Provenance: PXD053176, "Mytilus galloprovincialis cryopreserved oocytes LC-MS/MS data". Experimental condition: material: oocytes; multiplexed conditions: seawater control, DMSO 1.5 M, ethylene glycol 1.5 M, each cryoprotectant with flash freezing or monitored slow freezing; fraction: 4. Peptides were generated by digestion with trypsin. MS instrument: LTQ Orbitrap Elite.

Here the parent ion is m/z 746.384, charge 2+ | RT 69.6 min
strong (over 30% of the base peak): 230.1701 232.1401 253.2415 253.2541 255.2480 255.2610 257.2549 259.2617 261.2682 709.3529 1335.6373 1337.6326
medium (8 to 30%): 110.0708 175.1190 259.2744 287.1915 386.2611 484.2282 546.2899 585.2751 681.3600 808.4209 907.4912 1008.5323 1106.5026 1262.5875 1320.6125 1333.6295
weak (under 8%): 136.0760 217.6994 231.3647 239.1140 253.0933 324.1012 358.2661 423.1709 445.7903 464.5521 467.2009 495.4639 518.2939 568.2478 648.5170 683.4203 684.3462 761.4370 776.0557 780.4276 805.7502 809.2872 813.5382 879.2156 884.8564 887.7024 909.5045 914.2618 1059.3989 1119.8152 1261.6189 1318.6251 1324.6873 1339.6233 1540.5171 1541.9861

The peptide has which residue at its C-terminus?
Residue: arginine (R).

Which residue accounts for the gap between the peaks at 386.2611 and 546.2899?
The gap comes to 160.0288. The residue that fits is cysteine (C) with carbamidomethylation, residue mass 160.0306.

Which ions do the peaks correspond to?
175.1190 y1+
232.1401 y2+
484.2282 y4+
585.2751 y5+
684.3462 y6+
1106.5026 y9+
287.1915 b1+
386.2611 b2+
546.2899 b3+
709.3529 b4+
808.4209 b5+
907.4912 b6+
1008.5323 b7+
467.2009 y4-NH3+
568.2478 y5-NH3+
358.2661 a2+
518.2939 a3+
681.3600 a4+
780.4276 a5+
423.1709 internal-VC[Carbamidomethyl]Y
110.0708 imm. H
136.0760 imm. Y
230.1701 intact tag

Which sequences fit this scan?
[TMT6plex]-GVC[Carbamidomethyl]YVVTHDGR
Confidence: firm
Close rivals: none close

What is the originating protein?
40S ribosomal protein S4 (MGAL_10B081526, A0A8B6FLH7), residues 152 to 162.